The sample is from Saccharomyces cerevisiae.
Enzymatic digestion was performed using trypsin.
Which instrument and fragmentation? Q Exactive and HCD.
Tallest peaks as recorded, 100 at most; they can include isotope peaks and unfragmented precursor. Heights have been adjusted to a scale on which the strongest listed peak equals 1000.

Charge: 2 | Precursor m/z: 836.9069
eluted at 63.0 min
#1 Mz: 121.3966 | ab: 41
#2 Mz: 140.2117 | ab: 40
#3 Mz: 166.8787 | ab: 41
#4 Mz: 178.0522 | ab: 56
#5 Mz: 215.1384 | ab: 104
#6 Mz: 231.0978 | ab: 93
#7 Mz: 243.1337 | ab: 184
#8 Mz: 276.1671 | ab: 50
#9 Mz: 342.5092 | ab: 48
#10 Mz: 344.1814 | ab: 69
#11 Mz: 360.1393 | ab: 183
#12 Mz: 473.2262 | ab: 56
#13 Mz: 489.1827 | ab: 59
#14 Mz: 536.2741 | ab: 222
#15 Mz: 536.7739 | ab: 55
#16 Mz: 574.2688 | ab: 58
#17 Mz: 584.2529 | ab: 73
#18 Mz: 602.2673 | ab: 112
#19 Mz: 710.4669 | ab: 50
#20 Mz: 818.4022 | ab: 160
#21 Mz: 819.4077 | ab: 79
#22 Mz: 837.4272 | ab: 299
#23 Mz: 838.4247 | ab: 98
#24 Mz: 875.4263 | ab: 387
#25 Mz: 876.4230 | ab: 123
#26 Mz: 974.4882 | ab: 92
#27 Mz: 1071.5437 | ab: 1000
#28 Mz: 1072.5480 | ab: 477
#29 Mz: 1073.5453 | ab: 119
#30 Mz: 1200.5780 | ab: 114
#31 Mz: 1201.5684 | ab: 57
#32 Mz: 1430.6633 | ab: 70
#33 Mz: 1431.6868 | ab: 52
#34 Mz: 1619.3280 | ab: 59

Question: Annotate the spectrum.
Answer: 276.1671 is y2, 818.4022 is y8, 875.4263 is y9, 974.4882 is y10, 1071.5437 is y11, 536.2741 is y11²⁺, 1200.5780 is y12, 1430.6633 is y14, 243.1337 is b2, 344.1814 is b3, 473.2262 is b4, 602.2673 is b5, 584.2529 is b5-H2O, 215.1384 is a2, 574.2688 is a5, 231.0978 is int ET, 360.1393 is int ETE, 489.1827 is int ETEE, 536.7739 is y11²⁺ 13C, 819.4077 is y8 13C, 876.4230 is y9 13C, 1072.5480 is y11 13C, 1073.5453 is y11 13C2

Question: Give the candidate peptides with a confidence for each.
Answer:
* IETEEPVGPSTGAETR 0.99

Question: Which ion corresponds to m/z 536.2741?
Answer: m/z 536.2741 corresponds to y11²⁺, i.e. the last 11 residues (PVGPSTGAETR), charge 2+.